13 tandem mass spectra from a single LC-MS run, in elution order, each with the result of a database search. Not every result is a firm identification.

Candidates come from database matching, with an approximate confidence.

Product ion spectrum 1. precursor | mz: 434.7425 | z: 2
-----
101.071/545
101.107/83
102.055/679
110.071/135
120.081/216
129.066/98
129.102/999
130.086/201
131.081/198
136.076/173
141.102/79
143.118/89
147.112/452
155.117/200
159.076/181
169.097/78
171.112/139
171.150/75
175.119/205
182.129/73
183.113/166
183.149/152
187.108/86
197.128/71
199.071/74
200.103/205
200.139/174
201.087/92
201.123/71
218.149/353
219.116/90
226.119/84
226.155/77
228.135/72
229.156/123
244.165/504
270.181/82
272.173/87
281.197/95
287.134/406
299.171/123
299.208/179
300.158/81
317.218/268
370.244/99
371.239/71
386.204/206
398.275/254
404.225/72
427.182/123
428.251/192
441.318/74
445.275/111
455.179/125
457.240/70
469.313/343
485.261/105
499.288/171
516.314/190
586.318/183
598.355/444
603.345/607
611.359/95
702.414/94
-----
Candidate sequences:
#1 VSELD[Dehydrated]VPK (confidence 0.25)
#2 VSE[Dehydrated]LDVPK (confidence 0.10)
These differ only in where the modification sits.
Marked peaks, assuming the first:
| m/z | ion |
|---|---|
| 147.112 | y(1) |
| 244.165 | y(2) |
| 187.108 | b(2) |
| 129.102 | y(1)-18 |
| 130.086 | y(1)-17 |
| 226.155 | y(2)-18 |
| 169.097 | b(2)-18 |
| 101.107 | imm K |
| 102.055 | imm E |

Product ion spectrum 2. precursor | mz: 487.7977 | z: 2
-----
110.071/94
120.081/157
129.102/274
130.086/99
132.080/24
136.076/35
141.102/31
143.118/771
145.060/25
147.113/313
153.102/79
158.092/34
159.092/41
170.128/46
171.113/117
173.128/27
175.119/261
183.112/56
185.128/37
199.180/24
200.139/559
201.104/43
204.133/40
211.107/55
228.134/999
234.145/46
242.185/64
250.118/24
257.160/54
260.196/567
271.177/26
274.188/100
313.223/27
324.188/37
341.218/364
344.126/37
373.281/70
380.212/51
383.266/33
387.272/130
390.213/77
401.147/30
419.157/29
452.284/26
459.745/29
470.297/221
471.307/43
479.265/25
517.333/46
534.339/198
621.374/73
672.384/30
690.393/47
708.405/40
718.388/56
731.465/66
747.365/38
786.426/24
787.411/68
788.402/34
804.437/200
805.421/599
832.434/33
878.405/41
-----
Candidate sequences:
#1 SGVTLLAVSK (confidence 0.65)
Marked peaks:
| m/z | ion |
|---|---|
| 147.113 | y(1) |
| 234.145 | y(2) |
| 517.333 | y(5) |
| 731.465 | y(7) |
| 145.060 | b(2) |
| 129.102 | y(1)-18 |
| 130.086 | y(1)-17 |

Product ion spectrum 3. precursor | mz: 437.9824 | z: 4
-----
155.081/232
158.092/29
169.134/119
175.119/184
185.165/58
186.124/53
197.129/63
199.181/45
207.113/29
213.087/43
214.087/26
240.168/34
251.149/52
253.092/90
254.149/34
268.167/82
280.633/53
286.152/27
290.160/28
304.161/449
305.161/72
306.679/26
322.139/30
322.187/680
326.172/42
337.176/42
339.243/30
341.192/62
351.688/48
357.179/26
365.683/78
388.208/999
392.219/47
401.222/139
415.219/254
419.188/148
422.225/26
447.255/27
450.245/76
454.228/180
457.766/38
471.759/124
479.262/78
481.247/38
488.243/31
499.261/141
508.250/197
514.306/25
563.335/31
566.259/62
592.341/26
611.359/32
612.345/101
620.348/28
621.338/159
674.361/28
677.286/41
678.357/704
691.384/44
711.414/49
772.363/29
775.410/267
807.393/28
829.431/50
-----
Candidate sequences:
#1 VGLHTSPHLIQFN[Deamidated]ER (confidence 0.90)
Molecular formula: C78H121N23O23
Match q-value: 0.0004
Marked peaks:
| m/z | ion |
|---|---|
| 175.119 | y(1) |
| 304.161 | y(2) |
| 419.188 | y(3) |
| 566.259 | y(4) |
| 807.393 | y(6) |
| 829.431 | b(8) |
| 415.219 | b(8)^2 |
| 471.759 | b(9)^2 |
| 158.092 | y(1)-17 |
| 286.152 | y(2)-18 |
| 677.286 | y(5)-17 |
| 674.361 | b(7)-18 |

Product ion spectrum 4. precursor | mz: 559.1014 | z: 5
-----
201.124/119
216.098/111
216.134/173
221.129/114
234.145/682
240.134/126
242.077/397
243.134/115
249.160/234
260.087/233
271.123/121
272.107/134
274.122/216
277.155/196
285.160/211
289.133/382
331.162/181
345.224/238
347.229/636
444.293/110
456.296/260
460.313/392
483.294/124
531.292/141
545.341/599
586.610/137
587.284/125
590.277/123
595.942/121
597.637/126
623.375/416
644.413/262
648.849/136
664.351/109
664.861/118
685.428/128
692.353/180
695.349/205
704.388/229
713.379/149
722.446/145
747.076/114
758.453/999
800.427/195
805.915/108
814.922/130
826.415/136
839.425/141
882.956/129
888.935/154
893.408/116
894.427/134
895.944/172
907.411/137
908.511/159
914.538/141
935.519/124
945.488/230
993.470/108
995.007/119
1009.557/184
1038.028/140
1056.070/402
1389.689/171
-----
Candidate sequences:
#1 ASLERPEK[Carbamidomethyl]LTNAPGSFTSYTKPIAR (confidence 0.15)
#2 [Carbamidomethyl]-ASLERPEKLTNAPGSFTSYTKPIAR (confidence 0.15)
These differ only in where the modification sits.
Marked peaks, assuming the first:
| m/z | ion |
|---|---|
| 456.296 | y(4) |
| 685.428 | y(6) |
| 935.519 | y(8) |
| 664.351 | y(12)^2 |
| 713.379 | y(19)^3 |
| 648.849 | b(11)^2 |

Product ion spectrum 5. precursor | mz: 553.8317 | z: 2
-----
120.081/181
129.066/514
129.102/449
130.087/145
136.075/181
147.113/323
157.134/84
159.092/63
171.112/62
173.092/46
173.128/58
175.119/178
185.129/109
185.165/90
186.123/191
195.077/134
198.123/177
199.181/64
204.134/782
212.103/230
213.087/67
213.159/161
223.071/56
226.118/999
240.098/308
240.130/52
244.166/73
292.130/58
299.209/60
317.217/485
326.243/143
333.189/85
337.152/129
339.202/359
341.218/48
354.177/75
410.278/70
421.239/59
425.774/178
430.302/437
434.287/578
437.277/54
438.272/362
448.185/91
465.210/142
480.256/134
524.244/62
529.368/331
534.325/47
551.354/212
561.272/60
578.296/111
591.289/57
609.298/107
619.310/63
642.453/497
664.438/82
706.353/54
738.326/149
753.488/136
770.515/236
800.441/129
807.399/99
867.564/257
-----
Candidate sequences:
#1 [Glu->pyro-Glu]-EQPQLVILGK (confidence 0.75)
Marked peaks:
| m/z | ion |
|---|---|
| 147.113 | y(1) |
| 204.134 | y(2) |
| 317.217 | y(3) |
| 430.302 | y(4) |
| 529.368 | y(5) |
| 642.453 | y(6) |
| 770.515 | y(7) |
| 867.564 | y(8) |
| 434.287 | y(8)^2 |
| 240.098 | b(2) |
| 337.152 | b(3) |
| 465.210 | b(4) |
| 578.296 | b(5) |
| 129.102 | y(1)-18 |
| 130.087 | y(1)-17 |
| 186.123 | y(2)-18 |
| 299.209 | y(3)-18 |
| 753.488 | y(7)-17 |
| 425.774 | y(8)-17^2 |
| 223.071 | b(2)-17 |
| 448.185 | b(4)-17 |
| 561.272 | b(5)-17 |
| 212.103 | a(2) |
| 171.112 | int LG |
| 185.165 | int LV-28 |
| 198.123 | int QP-28 |
| 213.159 | int LV |
| 226.118 | int QP |
| 326.243 | int LVI |
| 339.202 | int PQL |
| 341.218 | int QLV |
| 354.177 | int QPQ |
| 438.272 | int PQLV |
| 551.354 | int PQLVI |
| 664.438 | int PQLVIL |

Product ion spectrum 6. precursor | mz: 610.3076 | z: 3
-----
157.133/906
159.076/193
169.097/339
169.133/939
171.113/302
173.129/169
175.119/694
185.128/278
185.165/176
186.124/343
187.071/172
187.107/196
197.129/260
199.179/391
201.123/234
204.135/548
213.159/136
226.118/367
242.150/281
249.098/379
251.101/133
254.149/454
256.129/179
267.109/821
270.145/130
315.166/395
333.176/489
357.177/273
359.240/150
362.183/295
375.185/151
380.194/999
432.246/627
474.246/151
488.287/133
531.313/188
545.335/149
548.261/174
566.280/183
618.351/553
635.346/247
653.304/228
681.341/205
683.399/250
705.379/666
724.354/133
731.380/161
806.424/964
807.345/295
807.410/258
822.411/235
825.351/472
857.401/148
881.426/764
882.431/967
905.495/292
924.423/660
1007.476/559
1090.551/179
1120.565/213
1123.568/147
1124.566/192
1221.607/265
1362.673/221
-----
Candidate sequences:
#1 EHLWSN[Deamidated]GVVTSSVVEGK (confidence 0.90)
Molecular formula: C80H125N21O28
Marked peaks:
| m/z | ion |
|---|---|
| 204.135 | y(2) |
| 333.176 | y(3) |
| 432.246 | y(4) |
| 531.313 | y(5) |
| 618.351 | y(6) |
| 705.379 | y(7) |
| 806.424 | y(8) |
| 905.495 | y(9) |
| 267.109 | b(2) |
| 380.194 | b(3) |
| 566.280 | b(4) |
| 653.304 | b(5) |
| 825.351 | b(7) |
| 924.423 | b(8) |
| 186.124 | y(2)-18 |
| 187.107 | y(2)-17 |
| 315.166 | y(3)-18 |
| 249.098 | b(2)-18 |
| 362.183 | b(3)-18 |
| 548.261 | b(4)-18 |
| 807.345 | b(7)-18 |
| 159.076 | int EG-28 |
| 173.129 | int VT-28 |
| 187.071 | int EG |
| 201.123 | int VT |

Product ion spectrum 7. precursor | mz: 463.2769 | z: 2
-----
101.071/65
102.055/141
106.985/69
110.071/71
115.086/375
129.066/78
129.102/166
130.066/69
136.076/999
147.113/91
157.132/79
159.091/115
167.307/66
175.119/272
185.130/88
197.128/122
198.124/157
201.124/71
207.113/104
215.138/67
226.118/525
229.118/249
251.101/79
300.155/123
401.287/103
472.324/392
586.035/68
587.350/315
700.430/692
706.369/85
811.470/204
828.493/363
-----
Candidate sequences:
#1 PQIDALLR (confidence 0.99)
Molecular formula: C41H72N12O12
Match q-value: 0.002
Marked peaks:
| m/z | ion |
|---|---|
| 175.119 | y(1) |
| 401.287 | y(3) |
| 472.324 | y(4) |
| 587.350 | y(5) |
| 700.430 | y(6) |
| 828.493 | y(7) |
| 226.118 | b(2) |
| 811.470 | y(7)-17 |
| 198.124 | a(2) |
| 157.132 | int AL-28 |
| 185.130 | int AL |
| 201.124 | int ID-28 |
| 229.118 | int ID |
| 300.155 | int IDA |
| 101.071 | imm Q |

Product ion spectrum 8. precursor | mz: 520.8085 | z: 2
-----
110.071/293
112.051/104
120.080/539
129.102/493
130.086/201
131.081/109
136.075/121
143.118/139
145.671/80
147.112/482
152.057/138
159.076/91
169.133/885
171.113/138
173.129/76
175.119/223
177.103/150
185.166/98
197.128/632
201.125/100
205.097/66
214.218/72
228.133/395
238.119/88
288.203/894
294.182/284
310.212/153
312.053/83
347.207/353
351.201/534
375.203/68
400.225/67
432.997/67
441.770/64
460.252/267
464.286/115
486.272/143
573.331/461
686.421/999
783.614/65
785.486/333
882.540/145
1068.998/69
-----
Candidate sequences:
#1 ASPVLLGDLR (confidence 0.99)
Molecular formula: C46H81N13O14
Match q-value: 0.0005
Marked peaks:
| m/z | ion |
|---|---|
| 175.119 | y(1) |
| 288.203 | y(2) |
| 460.252 | y(4) |
| 573.331 | y(5) |
| 686.421 | y(6) |
| 785.486 | y(7) |
| 882.540 | y(8) |
| 441.770 | y(8)^2 |
| 159.076 | b(2) |
| 238.119 | b(3)-18 |
| 131.081 | a(2) |
| 228.133 | a(3) |
| 310.212 | int PVL |

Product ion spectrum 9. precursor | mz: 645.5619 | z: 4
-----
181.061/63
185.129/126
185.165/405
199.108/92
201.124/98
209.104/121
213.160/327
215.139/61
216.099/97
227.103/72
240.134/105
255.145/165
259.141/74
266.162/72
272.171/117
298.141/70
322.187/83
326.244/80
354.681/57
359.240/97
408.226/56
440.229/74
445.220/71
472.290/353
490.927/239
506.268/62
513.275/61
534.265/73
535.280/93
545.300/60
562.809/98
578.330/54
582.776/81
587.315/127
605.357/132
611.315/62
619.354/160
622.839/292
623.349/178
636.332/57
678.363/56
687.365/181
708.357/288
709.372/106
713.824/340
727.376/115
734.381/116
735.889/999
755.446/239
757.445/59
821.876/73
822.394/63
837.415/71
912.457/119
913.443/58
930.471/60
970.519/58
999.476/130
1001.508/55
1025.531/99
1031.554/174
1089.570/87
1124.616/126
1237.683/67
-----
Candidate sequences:
#1 LNEHAK[Carbamidomethyl]GPEMFDVQAFPEATYK (confidence 0.25)
#2 LNEH[Carbamidomethyl]AKGPEMFDVQAFPEATYK (confidence 0.05)
These differ only in where the modification sits.
Marked peaks, assuming the first:
| m/z | ion |
|---|---|
| 708.357 | y(6) |
| 354.681 | y(6)^2 |
| 582.776 | b(10)^2 |
| 713.824 | b(12)^2 |
| 837.415 | y(7)-18 |
| 999.476 | y(17)-17^2 |

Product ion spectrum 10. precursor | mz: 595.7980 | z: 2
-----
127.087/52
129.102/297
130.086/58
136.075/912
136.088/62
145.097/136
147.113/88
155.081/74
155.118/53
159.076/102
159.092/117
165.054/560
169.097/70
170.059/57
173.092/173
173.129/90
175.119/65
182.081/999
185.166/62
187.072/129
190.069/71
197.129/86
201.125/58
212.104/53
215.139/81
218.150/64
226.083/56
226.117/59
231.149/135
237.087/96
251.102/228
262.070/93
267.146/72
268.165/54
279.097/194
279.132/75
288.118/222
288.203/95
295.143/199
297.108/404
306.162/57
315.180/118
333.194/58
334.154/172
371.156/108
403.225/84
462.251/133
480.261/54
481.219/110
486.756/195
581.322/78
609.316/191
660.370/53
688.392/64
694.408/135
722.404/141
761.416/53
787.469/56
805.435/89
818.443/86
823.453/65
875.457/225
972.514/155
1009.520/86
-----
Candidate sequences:
#1 KWFFLTADY (confidence 0.99)
Molecular formula: C61H79N11O14
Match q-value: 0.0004
Marked peaks:
| m/z | ion |
|---|---|
| 182.081 | y(1) |
| 297.108 | y(2) |
| 315.180 | b(2) |
| 462.251 | b(3) |
| 609.316 | b(4) |
| 722.404 | b(5) |
| 823.453 | b(6) |
| 1009.520 | b(8) |
| 279.097 | y(2)-18 |
| 805.435 | b(6)-18 |
| 403.225 | b(6)-18^2 |
| 581.322 | a(4) |
| 694.408 | a(5) |
| 288.118 | int TAD |
| 136.075 | imm Y |
| 159.092 | imm W |

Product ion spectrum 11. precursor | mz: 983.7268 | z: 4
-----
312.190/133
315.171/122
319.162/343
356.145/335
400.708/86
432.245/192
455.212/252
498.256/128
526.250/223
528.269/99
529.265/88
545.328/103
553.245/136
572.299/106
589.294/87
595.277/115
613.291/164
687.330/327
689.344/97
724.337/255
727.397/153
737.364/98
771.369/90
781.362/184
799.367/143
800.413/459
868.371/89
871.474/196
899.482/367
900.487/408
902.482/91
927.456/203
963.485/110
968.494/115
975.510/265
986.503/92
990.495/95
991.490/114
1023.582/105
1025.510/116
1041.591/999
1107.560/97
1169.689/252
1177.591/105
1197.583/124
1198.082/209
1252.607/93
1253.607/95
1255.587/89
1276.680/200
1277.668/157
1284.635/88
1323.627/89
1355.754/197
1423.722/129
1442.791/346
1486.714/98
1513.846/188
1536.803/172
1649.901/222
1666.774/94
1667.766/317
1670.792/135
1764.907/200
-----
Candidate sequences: unassigned

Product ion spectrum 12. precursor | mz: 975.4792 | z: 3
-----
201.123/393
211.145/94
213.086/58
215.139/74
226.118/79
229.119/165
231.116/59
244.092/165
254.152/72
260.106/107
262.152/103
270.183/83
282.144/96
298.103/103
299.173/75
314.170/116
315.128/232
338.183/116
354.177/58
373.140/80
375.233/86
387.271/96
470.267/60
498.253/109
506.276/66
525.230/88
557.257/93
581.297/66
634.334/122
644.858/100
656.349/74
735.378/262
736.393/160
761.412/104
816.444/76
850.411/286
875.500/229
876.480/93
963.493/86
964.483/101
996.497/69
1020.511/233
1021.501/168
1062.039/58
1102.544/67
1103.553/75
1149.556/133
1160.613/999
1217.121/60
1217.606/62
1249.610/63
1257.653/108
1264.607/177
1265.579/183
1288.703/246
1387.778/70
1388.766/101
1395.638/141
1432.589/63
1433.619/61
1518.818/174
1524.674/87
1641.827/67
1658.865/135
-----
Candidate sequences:
#1 EVAQDIM[Oxidation]EGADMVMVKPGMPYLDIVR picked at isotope +1 (confidence 0.80)
#2 EVAQDIMEGADM[Oxidation]VMVKPGMPYLDIVR picked at isotope +1 (confidence 0.10)
These differ only in where the modification sits.
Marked peaks, assuming the first:
| m/z | ion |
|---|---|
| 387.271 | y(3) |
| 875.500 | y(7) |
| 1160.613 | y(10) |
| 1288.703 | y(11) |
| 644.858 | y(11)^2 |
| 1387.778 | y(12) |
| 1518.818 | y(13) |
| 229.119 | b(2) |
| 761.412 | y(6)-17 |
| 282.144 | b(3)-18 |
| 525.230 | b(5)-18 |
| 201.123 | a(2) |
| 244.092 | int GAD |
| 299.173 | int VAQ |
| 315.128 | int AQD |

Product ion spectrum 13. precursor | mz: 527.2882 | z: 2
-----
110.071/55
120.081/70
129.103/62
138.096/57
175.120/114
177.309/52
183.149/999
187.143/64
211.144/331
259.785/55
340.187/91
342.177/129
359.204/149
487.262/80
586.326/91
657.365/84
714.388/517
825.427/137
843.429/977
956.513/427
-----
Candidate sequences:
#1 PLEGAVQPSR (confidence 0.99)
Molecular formula: C45H76N14O15
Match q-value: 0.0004
Marked peaks:
| m/z | ion |
|---|---|
| 175.120 | y(1) |
| 359.204 | y(3) |
| 487.262 | y(4) |
| 586.326 | y(5) |
| 657.365 | y(6) |
| 714.388 | y(7) |
| 843.429 | y(8) |
| 956.513 | y(9) |
| 211.144 | b(2) |
| 340.187 | b(3) |
| 342.177 | y(3)-17 |
| 825.427 | y(8)-18 |
| 183.149 | a(2) |

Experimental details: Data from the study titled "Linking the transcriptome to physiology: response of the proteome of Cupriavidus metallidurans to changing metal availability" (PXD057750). The analysed material came from Cupriavidus metallidurans CH34. Recorded for this sample: medium: Tris-buffered mineral salt medium with sodium gluconate. The proteins were cleaved with trypsin. Mass spectrometer: Orbitrap Exploris 480. Fragmentation method: HCD.